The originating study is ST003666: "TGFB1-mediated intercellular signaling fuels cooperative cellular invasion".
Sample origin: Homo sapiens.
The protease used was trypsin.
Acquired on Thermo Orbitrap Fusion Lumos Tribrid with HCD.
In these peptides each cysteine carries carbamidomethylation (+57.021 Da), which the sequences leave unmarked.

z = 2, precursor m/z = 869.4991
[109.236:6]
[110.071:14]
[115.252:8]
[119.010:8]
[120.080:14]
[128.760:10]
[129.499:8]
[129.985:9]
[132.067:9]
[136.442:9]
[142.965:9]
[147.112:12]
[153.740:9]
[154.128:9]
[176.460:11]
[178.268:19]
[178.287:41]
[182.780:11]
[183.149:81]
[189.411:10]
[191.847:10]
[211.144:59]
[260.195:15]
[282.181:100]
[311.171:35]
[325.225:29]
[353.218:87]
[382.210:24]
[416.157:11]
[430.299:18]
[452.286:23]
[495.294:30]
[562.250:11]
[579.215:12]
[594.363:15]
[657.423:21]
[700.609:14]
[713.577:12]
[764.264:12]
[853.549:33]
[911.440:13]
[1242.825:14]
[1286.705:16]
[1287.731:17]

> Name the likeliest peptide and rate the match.
PLAAVTCTAPVNIAVIK, 0.99

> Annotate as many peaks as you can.
147.11 (y1+) | 183.15 (a2+) | 211.14 (b2+) | 260.20 (y2+) | 282.18 (b3+) | 311.17 (int. PVN) | 325.23 (a4+) | 353.22 (b4+) | 382.21 (int. APVN) | 430.30 (y4+) | 452.29 (b5+) | 495.29 (int. PVNIA) | 594.36 (int. PVNIAV) | 657.42 (y6+) | 853.55 (y8+) | 1286.71 (y12+)

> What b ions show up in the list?
b2, b3, b4 and b5.

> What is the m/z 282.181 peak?
Identity of m/z 282.181: b3+ - the first 3 residues (PLA), charge 1+.

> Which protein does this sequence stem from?
Diphosphomevalonate decarboxylase (MVD, P53602), residues 6 to 22.

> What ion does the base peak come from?
That's b3+ at m/z 282.181, in other words the first 3 residues (PLA), charge 1+.